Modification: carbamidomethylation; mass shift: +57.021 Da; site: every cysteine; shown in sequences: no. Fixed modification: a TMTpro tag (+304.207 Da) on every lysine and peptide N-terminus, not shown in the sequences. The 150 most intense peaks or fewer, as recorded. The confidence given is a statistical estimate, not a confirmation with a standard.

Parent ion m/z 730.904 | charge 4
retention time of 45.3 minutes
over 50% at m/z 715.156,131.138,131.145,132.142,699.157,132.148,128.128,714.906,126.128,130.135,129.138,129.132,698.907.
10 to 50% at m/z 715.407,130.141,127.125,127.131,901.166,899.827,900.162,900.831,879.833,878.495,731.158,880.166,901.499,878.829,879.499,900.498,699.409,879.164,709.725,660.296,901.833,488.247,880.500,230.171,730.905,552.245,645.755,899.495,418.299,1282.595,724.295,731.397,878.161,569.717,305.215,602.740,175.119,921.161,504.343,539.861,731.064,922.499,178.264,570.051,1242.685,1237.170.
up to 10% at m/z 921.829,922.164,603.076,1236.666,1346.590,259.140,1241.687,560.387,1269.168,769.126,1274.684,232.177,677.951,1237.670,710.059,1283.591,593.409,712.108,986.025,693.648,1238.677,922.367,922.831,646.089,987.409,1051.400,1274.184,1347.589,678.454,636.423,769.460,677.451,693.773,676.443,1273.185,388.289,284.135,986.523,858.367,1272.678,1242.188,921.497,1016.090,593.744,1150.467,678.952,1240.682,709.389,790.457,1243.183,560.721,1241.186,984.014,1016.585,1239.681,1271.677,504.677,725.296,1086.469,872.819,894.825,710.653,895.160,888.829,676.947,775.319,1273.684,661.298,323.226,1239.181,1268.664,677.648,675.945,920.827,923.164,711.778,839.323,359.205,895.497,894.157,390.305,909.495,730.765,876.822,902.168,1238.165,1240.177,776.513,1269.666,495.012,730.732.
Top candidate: IKVEKPVVEM[Oxidation]DGDEM[Oxidation]TR - firm, 99%
Source protein: Isocitrate dehydrogenase [NADP], mitochondrial (Idh2, P54071); Taxon: Mus musculus; Observed mass: 2919.587 Da
Interpreted peaks: 715.156: precursor-CH4SO++++ isotope; 131.138: reporter ion; 131.145: reporter ion; 132.142: reporter ion; 132.148: reporter ion; 128.128: reporter ion; 714.906: precursor-CH4SO++++; 126.128: reporter ion; 130.135: reporter ion; 129.138: reporter ion; 129.132: reporter ion; 715.407: precursor-CH4SO++++ 2nd isotope; 130.141: reporter ion; 127.125: reporter ion; 127.131: reporter ion; 731.158: precursor++++ isotope; 660.296: y_6-CH4SO; 488.247: y_4-CH4SO; 730.905: precursor++++; 552.245: y_4; 645.755: b_9+++; 418.299: b_1; 724.295: y_6; 569.717: b_7+++; 305.215: tag ion; 602.740: b_8+++; 175.119: y_1; 504.343: b_5+++; 539.861: b_4++; 570.051: b_7+++ isotope; 603.076: b_8+++ isotope; 1346.590: y_12-CH4SO; 259.140: y_2-NH3; 646.089: b_9+++ isotope; 1051.400: y_9-CH4SO; 1347.589: y_12-CH4SO isotope; 1150.467: y_10-CH4SO; 790.457: b_13+++; 504.677: b_5+++ isotope; 725.296: y_6 isotope; 775.319: y_7-CH4SO; 661.298: y_6-CH4SO isotope; 839.323: y_7; 359.205: y_3-CH4SO; 390.305: a_1

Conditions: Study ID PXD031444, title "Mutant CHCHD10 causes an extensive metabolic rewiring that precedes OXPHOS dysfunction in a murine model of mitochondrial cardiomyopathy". Sample species: Mus musculus. The sample: material: heart. The proteins underwent trypsin digestion. The measurements used Orbitrap Fusion Lumos as the mass spectrometer and HCD for fragmentation.